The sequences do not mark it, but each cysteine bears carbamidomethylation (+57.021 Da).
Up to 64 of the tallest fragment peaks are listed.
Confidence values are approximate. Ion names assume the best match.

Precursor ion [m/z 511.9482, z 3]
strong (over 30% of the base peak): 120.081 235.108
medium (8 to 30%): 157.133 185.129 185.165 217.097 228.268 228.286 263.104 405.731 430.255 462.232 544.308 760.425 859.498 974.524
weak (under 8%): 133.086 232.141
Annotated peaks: 232.141 = y_2, 462.232 = y_4, 760.425 = y_7, 859.498 = y_8, 430.255 = y_8++, 974.524 = y_9, 544.308 = y_10++, 263.104 = b_2, 235.108 = a_2, 157.133 = int(AI-CO), 185.129 = int(AI), 120.081 = immonium F
Candidates: {"DFAIIDVGLKTEGR": "very high"}
Calculated mass: 1532.8199 Da
Precursor error: +1.9 ppm
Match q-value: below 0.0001
Taxon: Caulobacter vibrioides
Order not fixed by the main ion series: D1-F2, A3-I4, G8-K10, T11-E12, G13-R14

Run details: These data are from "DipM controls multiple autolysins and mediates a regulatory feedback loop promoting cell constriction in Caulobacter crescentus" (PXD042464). The material is from Caulobacter vibrioides. Sample details: strain: NA1000 derivative; material: cells; extract: anti-FLAG co-immunoprecipitation after formaldehyde crosslinking. Protein cleavage by trypsin. The spectra come from Q Exactive Plus, and fragmentation was by HCD.